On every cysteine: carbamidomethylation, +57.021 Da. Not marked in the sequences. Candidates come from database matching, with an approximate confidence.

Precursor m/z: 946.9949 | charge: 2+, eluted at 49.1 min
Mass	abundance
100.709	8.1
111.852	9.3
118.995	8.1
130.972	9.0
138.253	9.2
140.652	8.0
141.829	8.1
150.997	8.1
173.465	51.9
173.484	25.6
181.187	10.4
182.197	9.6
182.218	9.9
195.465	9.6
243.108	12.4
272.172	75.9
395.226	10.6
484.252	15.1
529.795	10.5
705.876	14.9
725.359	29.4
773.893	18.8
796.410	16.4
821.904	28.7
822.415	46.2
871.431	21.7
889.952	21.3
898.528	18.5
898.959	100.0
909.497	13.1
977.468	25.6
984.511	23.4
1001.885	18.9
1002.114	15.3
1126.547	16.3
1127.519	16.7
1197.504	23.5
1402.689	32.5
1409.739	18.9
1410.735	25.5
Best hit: IQQNPQSLLQELNDPR 90%
Error: +0.0 ppm
Intensity explained: 25%
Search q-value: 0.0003
Protein match: Chaperone activator Sti1 (sti1, B6K2R9)
Location: 164-179
Observed mass: 1891.975 Da
Order not fixed by the main ion series: I1-N4, P5-L8, Q10-D14, P15-R16
Fragment assignments: y2 (272.172) | y6-H2O (725.359) | y12+i (1410.735) | y8 (984.511) | y7 (871.431) | y12 (1409.739) | b4 (484.252)

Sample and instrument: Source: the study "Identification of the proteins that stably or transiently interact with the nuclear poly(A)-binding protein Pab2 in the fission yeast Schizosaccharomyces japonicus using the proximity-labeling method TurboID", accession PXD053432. Biological source: Schizosaccharomyces japonicus. The sample: material: vegetative cells; genotype: Pab2-TurboID fusion; treatment: bait: Pab2-TurboID proximity labeling; extract: streptavidin enrichment of biotinylated proteins. Digestion was done with trypsin. Peptides were fragmented with HCD and the spectra were recorded on Orbitrap Fusion.